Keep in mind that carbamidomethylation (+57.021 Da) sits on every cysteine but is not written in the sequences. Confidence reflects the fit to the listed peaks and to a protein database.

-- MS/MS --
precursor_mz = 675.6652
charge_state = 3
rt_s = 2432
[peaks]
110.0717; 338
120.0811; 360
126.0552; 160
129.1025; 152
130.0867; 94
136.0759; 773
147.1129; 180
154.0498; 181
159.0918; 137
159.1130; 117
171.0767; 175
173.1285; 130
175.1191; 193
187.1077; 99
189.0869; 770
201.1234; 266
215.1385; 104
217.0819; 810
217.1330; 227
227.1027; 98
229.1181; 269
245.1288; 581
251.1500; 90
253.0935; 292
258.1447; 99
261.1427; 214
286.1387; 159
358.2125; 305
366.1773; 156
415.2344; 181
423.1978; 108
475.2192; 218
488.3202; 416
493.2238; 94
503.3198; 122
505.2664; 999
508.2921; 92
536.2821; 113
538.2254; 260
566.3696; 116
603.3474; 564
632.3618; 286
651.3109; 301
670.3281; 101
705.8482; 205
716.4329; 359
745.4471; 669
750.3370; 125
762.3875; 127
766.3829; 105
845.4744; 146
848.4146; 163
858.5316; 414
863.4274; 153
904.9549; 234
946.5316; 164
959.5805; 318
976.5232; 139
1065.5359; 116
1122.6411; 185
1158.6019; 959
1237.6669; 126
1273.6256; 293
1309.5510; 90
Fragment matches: 175.1191 (y1); 488.3202 (y4); 603.3474 (y5); 716.4329 (y6); 845.4744 (y7); 1158.6019 (y10); 1273.6256 (y11); 705.8482 (y12^2+); 762.3875 (y13^2+); 848.4146 (y15^2+); 904.9549 (y16^2+); 217.0819 (b2); 1309.5510 (b12); 189.0869 (a2); 286.1387 (LGD internal); 366.1773 (DIH internal); 423.1978 (GDIH internal); 110.0717 (Imm-H)
Top hit: SELGDIHDPDTEIDSILR
Estimated probability: 0.99
Molecular formula: C85H137N23O34
Calculated mass: 2023.9698 Da
Precursor error: +1.9 ppm
Backbone bonds with an ion: 11 of 17
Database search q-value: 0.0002
From protein: Protein SSD1 (SSD1, P24276)
Position in protein: 637-654
Taxon: Saccharomyces cerevisiae
Observed mass: 2023.974 Da
Peptide ends: one end was not made by the enzyme

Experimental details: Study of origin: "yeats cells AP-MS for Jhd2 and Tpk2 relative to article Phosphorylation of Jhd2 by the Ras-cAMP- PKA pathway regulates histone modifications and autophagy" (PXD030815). Species of origin: Saccharomyces cerevisiae. Sample details: material: affinity-purified protein complexes from cell lysate; medium: YPD rich medium; time: grown to OD600 1.0; extract: anti-FLAG or IgG bead affinity purification, on-bead trypsin digest. The proteins were cleaved with trypsin. The instrument was Q Exactive HF, and the fragmentation method was HCD.